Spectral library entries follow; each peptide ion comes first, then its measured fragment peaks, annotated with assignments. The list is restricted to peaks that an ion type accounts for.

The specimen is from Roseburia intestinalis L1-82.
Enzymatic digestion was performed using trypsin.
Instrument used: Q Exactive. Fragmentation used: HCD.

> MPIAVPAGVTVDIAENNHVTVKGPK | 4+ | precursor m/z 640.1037
183.113 11 VT-H2O internal
183.149 23 PI-CO internal
185.128 8 IA internal
201.123 65 VT internal
211.144 18 PI internal
226.118 17 PAG internal
226.155 9 y2-H2O
229.118 26 DI internal
244.165 24 y2
282.181 47 PIA internal
300.155 15 DIA internal
301.187 68 y3
316.150 37 TVD internal
325.187 22 VPAG internal
342.185 16 b3
381.250 41 PIAV internal
408.224 18 y11+++
413.221 41 b4
426.234 13 PAGVT internal
429.282 21 y4
484.296 24 a5
512.290 87 b5
528.349 8 y5
547.310 10 y10++
611.830 21 y11++
629.398 31 y6
638.343 12 y12-H2O++
647.349 64 y12++
680.380 10 b7
703.891 35 y13++
728.467 23 y7
737.401 74 b8
752.398 12 y14-H2O++
752.892 18 y14-NH3++
761.404 100 y14++
810.939 33 y15++
836.470 29 b9
861.463 38 y16++
865.524 16 y8
919.504 14 b10-H2O
937.512 8 b10
1222.652 12 y11
1293.697 11 y12
Confidence: 0.99

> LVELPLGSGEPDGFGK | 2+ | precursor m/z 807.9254
120.081 12 F immonium
129.102 20 y1-H2O
130.086 4 y1-NH3
147.113 7 y1
183.149 25 LP-CO internal
185.165 82 a2
186.123 3 y2-H2O
201.123 6 VE-CO internal
204.134 11 y2
211.144 18 LP internal
213.160 100 b2
215.139 13 EL-CO internal
225.123 4 EL-H2O internal
229.118 13 VE internal
243.134 9 EL internal
268.165 5 PLG internal
314.207 4 a3
324.191 4 b3-H2O
342.202 90 b3
351.203 3 y3
355.197 4 PLGS internal
408.224 17 y4
417.177 4 PDGF internal
427.292 6 a4
455.287 7 b4
523.250 5 y5
541.262 9 PLGSGE internal
580.783 23 y12++
602.294 6 y6-H2O
620.304 52 y6
893.400 10 y9
950.421 36 y10
1063.505 13 y11
1142.546 8 y12-H2O
1160.558 81 y12
1273.641 6 y13
1402.682 4 y14
Confidence: 0.99

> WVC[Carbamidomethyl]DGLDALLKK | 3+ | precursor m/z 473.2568
129.102 100 y1-H2O
130.086 23 y1-NH3
133.043 15 C(cam) immonium
147.113 39 y1
159.091 72 W immonium
257.197 9 y2-H2O
258.159 46 a2
275.207 37 y2
286.139 7 DGL internal
286.154 7 b2
286.710 9 y5++
300.155 19 LDA internal
333.086 19 C[Carbamidomethyl]DG internal
388.291 25 y3
501.375 12 y4
558.296 7 y10-NH3++
566.805 17 y10++
572.412 15 y5
687.439 24 y6
857.547 12 y8
972.573 9 y9
Confidence: 0.99

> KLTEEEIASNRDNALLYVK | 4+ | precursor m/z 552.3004
157.133 12 IA-CO internal
185.128 13 IA internal
197.128 13 LT-H2O internal
213.087 8 TE-H2O internal
215.139 10 LT internal
228.171 7 y2-H2O
231.097 14 TE internal
235.144 27 YV-CO internal
241.081 11 EE-H2O internal
242.186 8 b2
246.181 47 y2
249.159 12 LY-CO internal
259.092 9 EE internal
263.138 9 YV internal
277.154 12 LY internal
325.223 8 b3-H2O
343.234 10 b3
360.139 12 TEE internal
409.243 29 y3
454.265 11 b4-H2O
472.276 16 b4
489.182 10 TEEE internal
522.328 26 y4
583.310 12 b5-H2O
601.319 26 b5
603.334 9 y10++
635.411 7 y5
646.851 55 y11++
673.364 11 y12-H2O++
682.369 100 y12++
702.366 17 a6
730.361 94 b6
738.911 19 y13++
786.383 8 b14++
843.447 18 b7
Confidence: 0.99

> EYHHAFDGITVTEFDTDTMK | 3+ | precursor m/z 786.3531
197.128 13 IT-H2O internal
199.071 11 DT-H2O internal
203.102 24 TE-CO internal
209.103 13 HA internal
215.139 14 IT internal
217.082 26 DT internal
231.097 35 TE internal
265.118 12 a2
278.153 18 y2
379.200 34 y3
412.161 15 b3-H2O
430.172 21 b3
441.680 13 b7-H2O++
470.191 20 b8-H2O++
479.198 41 b8++
494.228 20 y4
535.737 17 b9++
539.235 12 a4
549.219 14 b4-H2O
567.231 17 b4
586.261 26 b10++
595.275 44 y5
620.255 17 b5-H2O
638.267 28 b5
710.302 41 y6
857.370 79 y7
900.362 22 b7
939.369 18 b8-H2O
957.383 64 b8
986.413 52 y8
1042.471 15 a9
1070.465 32 b9
1087.461 100 y9
1153.508 36 b10-H2O
1171.518 11 b10
1186.529 28 y10
1287.572 22 y11
Confidence: 0.99